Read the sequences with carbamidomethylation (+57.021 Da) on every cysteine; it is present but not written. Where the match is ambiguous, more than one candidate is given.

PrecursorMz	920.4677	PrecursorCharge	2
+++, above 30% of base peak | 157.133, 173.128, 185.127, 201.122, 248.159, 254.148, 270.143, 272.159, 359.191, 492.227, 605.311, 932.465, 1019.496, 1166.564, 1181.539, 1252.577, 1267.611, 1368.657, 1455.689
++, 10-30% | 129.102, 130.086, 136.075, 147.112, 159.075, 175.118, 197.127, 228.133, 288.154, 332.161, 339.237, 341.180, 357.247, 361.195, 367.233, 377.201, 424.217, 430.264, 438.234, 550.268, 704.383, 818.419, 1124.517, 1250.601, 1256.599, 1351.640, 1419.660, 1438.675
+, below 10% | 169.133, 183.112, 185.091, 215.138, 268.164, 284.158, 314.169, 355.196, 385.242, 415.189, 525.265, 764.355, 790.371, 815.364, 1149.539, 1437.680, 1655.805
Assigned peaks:
129.102 y1-H2O
130.086 y1-NH3
147.112 y1
157.133 a2
159.075 int. AS
173.128 int. SL-CO
183.112 int. SL-H2O
185.127 b2
201.122 int. SL
248.159 y2
254.148 b3-H2O
270.143 int. SLS-H2O
272.159 b3
288.154 int. SLS
357.247 a4
359.191 y3-H2O
367.233 b4-H2O
377.201 y3
385.242 b4
415.189 int. SNNV
492.227 y4
605.311 y5
704.383 y6
818.419 y7
932.465 y8
1019.496 y9
1149.539 y10-NH3
1166.564 y10
1267.611 y11
1351.640 y12-NH3
1368.657 y12
1437.680 y13-H2O
1455.689 y13
1655.805 y15
First choice: LASLSTTFSNNVLDETK (prob. 0.99)
Calculated mass: 1838.9262 Da; Share of listed intensity explained: 76%; Cleavages seen: 15 of 16; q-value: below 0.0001; Measured neutral mass: 1838.921 Da

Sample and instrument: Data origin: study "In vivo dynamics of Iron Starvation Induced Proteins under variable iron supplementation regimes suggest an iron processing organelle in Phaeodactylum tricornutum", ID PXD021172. The sample originates from Phaeodactylum tricornutum. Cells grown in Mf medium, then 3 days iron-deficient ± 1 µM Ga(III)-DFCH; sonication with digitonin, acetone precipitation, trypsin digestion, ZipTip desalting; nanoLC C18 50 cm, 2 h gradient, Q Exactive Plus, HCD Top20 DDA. Sample details: material: cells. The protease here was trypsin. Analysis was carried out on Q Exactive Plus.